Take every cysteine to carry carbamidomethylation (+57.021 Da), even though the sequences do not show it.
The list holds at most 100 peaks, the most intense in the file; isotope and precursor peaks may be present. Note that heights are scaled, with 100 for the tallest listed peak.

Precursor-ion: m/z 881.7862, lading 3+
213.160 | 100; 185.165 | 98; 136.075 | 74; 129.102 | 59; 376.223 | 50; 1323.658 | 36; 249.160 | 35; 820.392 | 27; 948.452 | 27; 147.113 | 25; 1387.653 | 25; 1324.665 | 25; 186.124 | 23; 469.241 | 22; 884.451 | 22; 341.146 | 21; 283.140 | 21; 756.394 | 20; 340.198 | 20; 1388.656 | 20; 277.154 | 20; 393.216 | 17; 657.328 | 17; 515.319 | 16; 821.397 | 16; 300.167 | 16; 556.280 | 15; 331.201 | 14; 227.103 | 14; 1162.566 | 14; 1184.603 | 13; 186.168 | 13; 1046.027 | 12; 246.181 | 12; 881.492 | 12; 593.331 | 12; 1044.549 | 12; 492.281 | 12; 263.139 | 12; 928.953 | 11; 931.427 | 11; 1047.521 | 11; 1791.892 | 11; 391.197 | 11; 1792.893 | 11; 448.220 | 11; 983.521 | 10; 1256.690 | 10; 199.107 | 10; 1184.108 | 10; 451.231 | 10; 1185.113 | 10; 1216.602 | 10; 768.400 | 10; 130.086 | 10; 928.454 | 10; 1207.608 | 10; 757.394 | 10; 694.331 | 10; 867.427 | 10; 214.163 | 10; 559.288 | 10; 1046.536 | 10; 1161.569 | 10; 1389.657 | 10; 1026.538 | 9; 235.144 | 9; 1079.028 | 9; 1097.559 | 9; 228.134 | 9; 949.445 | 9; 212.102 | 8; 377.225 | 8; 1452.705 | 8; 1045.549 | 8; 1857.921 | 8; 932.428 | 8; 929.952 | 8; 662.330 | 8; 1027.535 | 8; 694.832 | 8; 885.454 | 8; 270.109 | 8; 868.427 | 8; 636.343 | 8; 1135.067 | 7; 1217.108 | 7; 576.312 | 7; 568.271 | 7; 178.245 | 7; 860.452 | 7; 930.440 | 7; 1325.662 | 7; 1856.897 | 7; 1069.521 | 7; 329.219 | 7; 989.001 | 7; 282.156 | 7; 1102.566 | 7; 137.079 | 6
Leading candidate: IVYLNGKPNKEPENVQYTYM[Oxidation]VK (almost certain)
PTMs: oxidation on M20 | Calculated monoisotopic mass: 2642.3414 Da | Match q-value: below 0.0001 | Measured neutral mass: 2642.337 Da | Order not shown by the fragments: I1-V2, L4-K7, P8-E11, P12-E13
Matched peaks: 129.10 -> y1-H2O | 130.09 -> y1-NH3 | 136.08 -> Imm-Y | 137.08 -> Imm-Y isotope | 147.11 -> y1 | 185.17 -> a2 | 186.12 -> internal-GK | 186.17 -> a2 isotope | 199.11 -> internal-EP-CO | 212.10 -> internal-PN | 213.16 -> b2 | 214.16 -> b2 isotope | 227.10 -> internal-EP | 228.13 -> internal-LN | 235.14 -> internal-VY-CO | 246.18 -> y2 | 249.16 -> internal-YL-CO | 263.14 -> internal-VY | 277.15 -> internal-YL | 300.17 -> internal-NGK | 329.22 -> y3-CH4SO | 340.20 -> internal-KPN | 341.15 -> internal-PEN | 376.22 -> b3 | 377.23 -> b3 isotope | 391.20 -> internal-YLN | 393.22 -> y3 | 448.22 -> internal-YLNG | 469.24 -> internal-PNKE | 492.28 -> y4-CH4SO | 556.28 -> y4 | 568.27 -> internal-PENVQ | 593.33 -> y5-CH4SO | 657.33 -> y5 | 662.33 -> y11-CH4SO 2+ | 694.33 -> y11 2+ | 694.83 -> y11 2+ isotope | 756.39 -> y6-CH4SO | 757.39 -> y6-CH4SO isotope | 820.39 -> y6 | 821.40 -> y6 isotope | 860.45 -> prec-CH4SO 3+ | 884.45 -> y7-CH4SO | 885.45 -> y7-CH4SO isotope | 928.45 -> y15 2+ | 928.95 -> y15 2+ isotope | 930.44 -> y7-H2O | 931.43 -> y7-NH3 | 932.43 -> y7-NH3 isotope | 948.45 -> y7 | 983.52 -> y8-CH4SO | 1044.55 -> b18 2+ | 1047.52 -> y8 | 1069.52 -> y18-NH3 2+ | 1097.56 -> y9-CH4SO | 1161.57 -> y9 | 1256.69 -> b11 | 1323.66 -> y11-CH4SO | 1324.67 -> y11-CH4SO isotope | 1325.66 -> y11-CH4SO 2nd isotope | 1387.65 -> y11 | 1388.66 -> y11 isotope | 1389.66 -> y11 2nd isotope | 1452.71 -> y12-CH4SO | 1791.89 -> y15-CH4SO | 1792.89 -> y15-CH4SO isotope

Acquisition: Sample: Prevotella intermedia ATCC 25611 = DSM 20706. Experimental condition: strain: ATCC 25611; medium: brain-heart infusion and tryptic soy broth with hemin, vitamin K and cysteine; time: 24 h growth. Proteins were digested with trypsin. The instrument was Orbitrap Fusion Lumos.